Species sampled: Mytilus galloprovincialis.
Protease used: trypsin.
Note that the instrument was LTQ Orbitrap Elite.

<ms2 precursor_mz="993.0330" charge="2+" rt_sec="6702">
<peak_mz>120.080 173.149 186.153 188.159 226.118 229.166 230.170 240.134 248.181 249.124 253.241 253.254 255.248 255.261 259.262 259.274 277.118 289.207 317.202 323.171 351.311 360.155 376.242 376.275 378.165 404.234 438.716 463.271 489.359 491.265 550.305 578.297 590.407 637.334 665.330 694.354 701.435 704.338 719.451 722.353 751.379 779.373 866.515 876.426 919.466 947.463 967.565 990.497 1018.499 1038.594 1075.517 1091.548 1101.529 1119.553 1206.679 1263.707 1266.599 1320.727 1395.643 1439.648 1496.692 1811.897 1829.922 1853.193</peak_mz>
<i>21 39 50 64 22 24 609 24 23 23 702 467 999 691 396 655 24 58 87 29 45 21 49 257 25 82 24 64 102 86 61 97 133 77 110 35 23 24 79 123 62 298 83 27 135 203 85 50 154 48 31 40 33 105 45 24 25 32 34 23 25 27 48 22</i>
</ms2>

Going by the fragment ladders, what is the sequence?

For the precursor at m/z 993.0330 in charge state 2+, the neutral mass is 1984.051 Da.

The y ladder begins at 19.018 (water plus a proton) and is read from the C-terminus:
y1 376.275: +357.257 = K(+229.16)
y2 489.359: +113.084 = L/I
y3 590.407: +101.048 = T
y4 719.451: +129.044 = E
y5 866.515: +147.064 = F
y6 967.565: +101.050 = T
y7 1038.594: +71.029 = A
y9 1206.679: +168.085 = tentatively A + P, order unknown
y10 1263.707: +57.028 = G
y11 1320.727: +57.020 = G
Last y -> MH+ (whole peptide): 664.33 = a stretch that the mass alone does not identify

b series | from N-terminus | start H+ (1.007):
b1 317.202: +316.195 = S with the terminal +229.16
b2 404.234: +87.032 = S
b3 491.265: +87.031 = S
b4 578.297: +87.032 = S
b5 665.330: +87.033 = S
b6 722.353: +57.023 = G
b7 779.373: +57.020 = G
b8 876.426: +97.053 = P
b9 947.463: +71.037 = A
b10 1018.499: +71.036 = A
b11 1119.553: +101.054 = T

The spectrum is assigned to (tmt)-SSSSSGGPAATFETLK(tmt), calculated mass 1984.052 Da. The steps do not tell L from I, so the letters chosen there are not shown by the ladders.

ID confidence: 99%
Peaks accounted for:
y1: 376.275
y2: 489.359
y3: 590.407
y4: 719.451
y5: 866.515
y6: 967.565
y7: 1038.594
y9: 1206.679
y10: 1263.707
y11: 1320.727
b1: 317.202
b2: 404.234
b3: 491.265
b4: 578.297
b5: 665.330
b6: 722.353
b7: 779.373
b8: 876.426
b9: 947.463
b10: 1018.499
b11: 1119.553
b13: 1395.643
b14: 1496.692
y4-H2O: 701.435
b6-H2O: 704.338
b11-H2O: 1101.529
a1: 289.207
a2: 376.242
a3: 463.271
a4: 550.305
a5: 637.334
a6: 694.354
a7: 751.379
a9: 919.466
a11: 1091.548
GPA internal: 226.118
PAA internal: 240.134
TFE-H2O internal: 360.155
TFE internal: 378.165
imm F: 120.080
intact tag: 230.170